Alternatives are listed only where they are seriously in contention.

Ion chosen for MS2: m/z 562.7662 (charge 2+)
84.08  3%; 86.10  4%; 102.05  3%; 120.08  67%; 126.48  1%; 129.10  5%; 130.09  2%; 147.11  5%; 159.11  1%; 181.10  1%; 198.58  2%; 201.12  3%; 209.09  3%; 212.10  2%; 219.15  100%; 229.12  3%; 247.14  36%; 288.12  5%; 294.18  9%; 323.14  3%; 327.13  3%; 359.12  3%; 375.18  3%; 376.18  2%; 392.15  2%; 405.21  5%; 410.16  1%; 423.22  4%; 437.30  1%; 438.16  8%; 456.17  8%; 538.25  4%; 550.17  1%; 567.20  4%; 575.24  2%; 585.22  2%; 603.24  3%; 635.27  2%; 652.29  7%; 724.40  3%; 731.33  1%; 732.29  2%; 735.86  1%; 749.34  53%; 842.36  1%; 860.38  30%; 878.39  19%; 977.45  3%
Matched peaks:
147.11 → y1
294.18 → y2
423.22 → y3
538.25 → y4
652.29 → y5
749.34 → y6
375.18 → y6 2+
878.39 → y7
247.14 → b2
376.18 → b3
129.10 → y1-H2O
130.09 → y1-NH3
405.21 → y3-H2O
635.27 → y5-NH3
731.33 → y6-H2O
860.38 → y7-H2O
219.15 → a2
201.12 → VE-CO internal
212.10 → PN internal
229.12 → VE internal
327.13 → PND internal
359.12 → NDE internal
456.17 → EPND internal
603.24 → PNDEF internal
84.08 → immonium K-NH3
102.05 → immonium E
120.08 → immonium F
Putative peptide: FVEPNDEFK
Match confidence: near certain, 99%
Calculated monoisotopic mass: 1123.5186 Da; Mass error: -0.7 ppm; Intensity explained: 88%; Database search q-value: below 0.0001; Source protein: Cholesterol oxidase (SMACR_07547, A0A8S8ZZV0); Protein positions: 1326-1334; Measured neutral mass: 1123.518 Da; Residues whose order the peaks leave open: F1-V2

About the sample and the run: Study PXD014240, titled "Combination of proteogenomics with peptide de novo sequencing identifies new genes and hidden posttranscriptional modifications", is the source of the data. This one is from Sordaria macrospora. Sample conditions: strain: R19027 (wild type); genotype: wild type; genome: PRJNA391581; material: mycelium; time: 7 days; medium: BMM liquid medium; method: trypsin digestion, pH 8. Protease: trypsin.